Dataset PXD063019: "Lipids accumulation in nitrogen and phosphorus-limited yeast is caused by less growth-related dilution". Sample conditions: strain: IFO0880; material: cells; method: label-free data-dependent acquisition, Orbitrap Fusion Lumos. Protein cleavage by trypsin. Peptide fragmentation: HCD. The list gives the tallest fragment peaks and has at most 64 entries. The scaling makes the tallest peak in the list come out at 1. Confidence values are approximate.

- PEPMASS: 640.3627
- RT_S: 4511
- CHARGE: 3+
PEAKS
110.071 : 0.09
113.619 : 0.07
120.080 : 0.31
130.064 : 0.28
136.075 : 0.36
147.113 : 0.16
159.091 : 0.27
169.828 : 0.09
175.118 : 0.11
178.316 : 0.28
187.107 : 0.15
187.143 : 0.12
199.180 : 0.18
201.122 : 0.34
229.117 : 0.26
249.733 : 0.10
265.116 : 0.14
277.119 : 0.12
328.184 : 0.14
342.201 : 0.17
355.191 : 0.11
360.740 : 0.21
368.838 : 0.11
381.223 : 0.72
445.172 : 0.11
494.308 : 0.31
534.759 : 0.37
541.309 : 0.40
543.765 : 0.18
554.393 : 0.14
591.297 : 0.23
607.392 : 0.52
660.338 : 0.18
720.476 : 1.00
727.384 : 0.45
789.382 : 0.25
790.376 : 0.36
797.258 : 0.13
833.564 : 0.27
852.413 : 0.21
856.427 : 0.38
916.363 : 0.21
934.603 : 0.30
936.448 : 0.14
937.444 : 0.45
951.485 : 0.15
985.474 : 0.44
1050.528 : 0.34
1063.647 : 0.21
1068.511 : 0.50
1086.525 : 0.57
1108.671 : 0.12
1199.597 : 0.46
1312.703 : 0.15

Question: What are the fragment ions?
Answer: 110.071 [H immonium], 147.113 [y(1)], 159.091 [W immonium], 355.191 [b(6)-H2O(2+)], 360.740 [y(6)(2+)], 381.223 [y(3)], 445.172 [WEE internal], 494.308 [y(4)], 534.759 [b(9)-H2O(2+)], 541.309 [b(5)], 543.765 [b(9)(2+)], 591.297 [b(10)-H2O(2+)], 607.392 [y(5)], 720.476 [y(6)], 727.384 [b(6)], 833.564 [y(7)], 856.427 [b(7)], 934.603 [y(8)], 985.474 [b(8)], 1063.647 [y(9)], 1068.511 [b(9)-H2O], 1086.525 [b(9)], 1199.597 [b(10)], 1312.703 [b(11)]

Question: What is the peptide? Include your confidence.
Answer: ERGVVWEETIILLPHK 98%

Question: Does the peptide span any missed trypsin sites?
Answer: Number missed: 1, directly after R2.

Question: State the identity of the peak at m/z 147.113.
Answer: mz=147.113; ion=y(1); description=the last residue (K), charge 1+